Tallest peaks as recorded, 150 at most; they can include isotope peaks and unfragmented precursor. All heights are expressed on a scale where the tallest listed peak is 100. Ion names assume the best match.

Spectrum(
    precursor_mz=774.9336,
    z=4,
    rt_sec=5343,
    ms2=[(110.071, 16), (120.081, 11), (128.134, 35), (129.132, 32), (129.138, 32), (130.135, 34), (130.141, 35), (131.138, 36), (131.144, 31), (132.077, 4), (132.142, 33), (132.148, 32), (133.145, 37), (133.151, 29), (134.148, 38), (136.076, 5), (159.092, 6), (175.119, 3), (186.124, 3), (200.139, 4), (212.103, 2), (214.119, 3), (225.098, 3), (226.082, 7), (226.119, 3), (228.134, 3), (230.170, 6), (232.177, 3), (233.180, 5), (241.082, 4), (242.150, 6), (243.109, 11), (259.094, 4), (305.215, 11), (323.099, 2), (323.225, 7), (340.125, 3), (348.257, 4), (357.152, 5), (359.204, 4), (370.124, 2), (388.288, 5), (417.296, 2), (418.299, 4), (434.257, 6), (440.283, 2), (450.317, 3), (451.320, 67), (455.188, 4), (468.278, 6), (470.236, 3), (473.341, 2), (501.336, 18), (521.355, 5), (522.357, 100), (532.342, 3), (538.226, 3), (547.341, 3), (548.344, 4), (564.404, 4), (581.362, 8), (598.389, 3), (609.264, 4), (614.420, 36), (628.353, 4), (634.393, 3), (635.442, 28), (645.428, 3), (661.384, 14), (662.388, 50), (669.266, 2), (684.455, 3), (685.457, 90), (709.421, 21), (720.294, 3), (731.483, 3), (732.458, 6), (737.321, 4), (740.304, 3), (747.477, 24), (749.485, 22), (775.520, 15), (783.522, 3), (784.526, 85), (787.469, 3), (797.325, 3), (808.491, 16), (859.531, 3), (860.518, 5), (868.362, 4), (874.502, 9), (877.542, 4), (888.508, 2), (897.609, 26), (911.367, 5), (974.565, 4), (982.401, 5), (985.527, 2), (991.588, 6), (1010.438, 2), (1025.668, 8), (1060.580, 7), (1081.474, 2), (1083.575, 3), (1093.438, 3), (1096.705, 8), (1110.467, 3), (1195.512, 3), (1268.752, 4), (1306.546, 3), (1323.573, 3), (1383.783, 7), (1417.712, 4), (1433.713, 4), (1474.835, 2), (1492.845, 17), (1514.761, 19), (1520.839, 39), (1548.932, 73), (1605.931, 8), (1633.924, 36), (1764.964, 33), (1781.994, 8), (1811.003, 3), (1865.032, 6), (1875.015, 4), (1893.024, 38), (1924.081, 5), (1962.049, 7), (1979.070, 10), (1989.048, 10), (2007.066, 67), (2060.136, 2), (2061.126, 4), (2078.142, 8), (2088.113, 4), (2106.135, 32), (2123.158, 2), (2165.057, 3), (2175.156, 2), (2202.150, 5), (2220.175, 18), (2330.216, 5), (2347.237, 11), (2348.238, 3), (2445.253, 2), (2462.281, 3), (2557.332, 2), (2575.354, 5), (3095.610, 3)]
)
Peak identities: immonium H (110.071), reporter (128.134), reporter (129.132), reporter (129.138), reporter (130.135), reporter (130.141), reporter (131.138), reporter (131.144), reporter (132.142), reporter (132.148), reporter (133.145), reporter (133.151), reporter (134.148), int. NV-28 (186.124), int. NL-28 (200.139), int. NV (214.119), int. NL (228.134), int. IQ (242.150), int. QN (243.109), whole tag (305.215), int. NQN (357.152), y1 (451.320), int. NQNL (470.236), a2 (473.341), b2 (501.336), y2 (522.357), b3 (614.420), y3 (635.442), b4 (685.457), y4-17 (732.458), y4 (749.485), b5 (784.526), y5-17 (860.518), y5 (877.542), b6 (897.609), y6-17 (974.565), y6 (991.588), b7 (1025.668), b8 (1096.705), b10 (1268.752), b11 (1383.783), a12 (1492.845), b12 (1520.839), a13 (1605.931), b13 (1633.924), b14 (1764.964), a15 (1865.032), b15-18 (1875.015), b15 (1893.024), a16 (1979.070), b16-18 (1989.048), b16 (2007.066), a17 (2078.142), b17-18 (2088.113), b17 (2106.135), b18-18 (2202.150), b18 (2220.175), b19-18 (2330.216), b20-17 (2445.253), b20 (2462.281), b21-18 (2557.332), b21 (2575.354)
Match: [TMTpro]-PVLAVIQAGDDHLMQNVNQNLAK[TMTpro]
Est. probability: 99%
Chemical formula: C123[13C]14H228N34[15N]4O40S; Calculated monoisotopic mass: 3095.7047 Da; Precursor error: +0.2 ppm; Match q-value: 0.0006; Protein's organism: Rattus norvegicus; Precursor neutral mass: 3095.705 Da; Residues whose order the peaks leave open: P1-V2, G9-D10

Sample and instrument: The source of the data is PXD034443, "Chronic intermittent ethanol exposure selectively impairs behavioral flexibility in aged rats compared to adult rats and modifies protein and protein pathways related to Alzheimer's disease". Origin (species): Rattus norvegicus. Sample details: material: hippocampus; time: aged (70 weeks old at start); tmt mix: ethanol gavage and water gavage rats; fraction: 12. Peptides were generated by digestion with trypsin. The experiment used Q Exactive HF as its mass spectrometer.